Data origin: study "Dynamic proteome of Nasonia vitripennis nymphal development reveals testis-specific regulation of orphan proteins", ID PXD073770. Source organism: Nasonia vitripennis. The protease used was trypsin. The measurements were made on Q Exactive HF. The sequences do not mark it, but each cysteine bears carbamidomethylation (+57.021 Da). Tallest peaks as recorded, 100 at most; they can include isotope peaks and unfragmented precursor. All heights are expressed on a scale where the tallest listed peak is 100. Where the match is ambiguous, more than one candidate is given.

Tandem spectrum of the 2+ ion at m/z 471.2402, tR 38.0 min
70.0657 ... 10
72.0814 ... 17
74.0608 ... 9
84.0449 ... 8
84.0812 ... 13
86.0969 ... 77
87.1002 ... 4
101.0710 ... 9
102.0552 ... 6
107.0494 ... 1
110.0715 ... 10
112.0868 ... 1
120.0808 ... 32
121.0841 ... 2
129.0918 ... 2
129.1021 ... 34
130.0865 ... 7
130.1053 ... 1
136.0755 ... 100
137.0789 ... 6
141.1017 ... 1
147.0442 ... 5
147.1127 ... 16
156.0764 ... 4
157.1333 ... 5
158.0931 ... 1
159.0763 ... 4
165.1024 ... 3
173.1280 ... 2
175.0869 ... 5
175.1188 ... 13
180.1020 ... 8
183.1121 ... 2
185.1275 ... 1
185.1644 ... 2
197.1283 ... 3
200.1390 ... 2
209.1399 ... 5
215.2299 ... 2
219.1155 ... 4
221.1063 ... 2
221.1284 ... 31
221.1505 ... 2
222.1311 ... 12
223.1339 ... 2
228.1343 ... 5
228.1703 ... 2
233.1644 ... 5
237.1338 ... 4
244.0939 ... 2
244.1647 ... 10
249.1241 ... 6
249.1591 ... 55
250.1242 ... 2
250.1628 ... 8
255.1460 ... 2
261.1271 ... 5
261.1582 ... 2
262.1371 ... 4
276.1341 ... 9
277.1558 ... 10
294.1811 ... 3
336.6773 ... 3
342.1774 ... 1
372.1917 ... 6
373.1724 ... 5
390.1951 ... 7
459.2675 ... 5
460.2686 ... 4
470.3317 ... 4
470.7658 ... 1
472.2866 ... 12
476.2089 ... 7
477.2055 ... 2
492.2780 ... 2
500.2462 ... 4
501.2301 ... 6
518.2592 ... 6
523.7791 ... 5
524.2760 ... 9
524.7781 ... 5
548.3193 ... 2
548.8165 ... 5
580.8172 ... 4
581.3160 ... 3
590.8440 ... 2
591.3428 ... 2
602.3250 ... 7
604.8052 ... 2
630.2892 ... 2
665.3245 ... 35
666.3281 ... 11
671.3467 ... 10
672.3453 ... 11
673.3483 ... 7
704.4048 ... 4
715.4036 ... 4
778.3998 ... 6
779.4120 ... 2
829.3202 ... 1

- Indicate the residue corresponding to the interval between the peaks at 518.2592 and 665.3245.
  The residue mass of phenylalanine (F) is 147.0684, which matches the gap of 147.0653.

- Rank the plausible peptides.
  - YLFQQDK	99%

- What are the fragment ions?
  84.0449 (immonium Q-NH3), 84.0812 (immonium K-NH3), 86.0969 (immonium L/I), 87.1002 (immonium L/I isotope), 101.0710 (immonium Q), 120.0808 (immonium F), 121.0841 (immonium F isotope), 129.1021 (y1-H2O), 130.0865 (y1-NH3), 130.1053 (y1-H2O isotope), 136.0755 (immonium Y), 137.0789 (immonium Y isotope), 147.1127 (y1), 233.1644 (internal LF-CO), 244.0939 (internal QD), 249.1591 (a2), 250.1628 (a2 isotope), 261.1582 (internal LF), 262.1371 (y2), 276.1341 (internal FQ), 277.1558 (b2), 372.1917 (y3-H2O), 373.1724 (y3-NH3), 390.1951 (y3), 500.2462 (y4-H2O), 501.2301 (y4-NH3), 518.2592 (y4), 665.3245 (y5), 666.3281 (y5 isotope), 778.3998 (y6)

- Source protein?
  Cysteine sulfinic acid decarboxylase (100122545, A0A7M7GB38), residues 390 to 396 (shared; other genes: 1).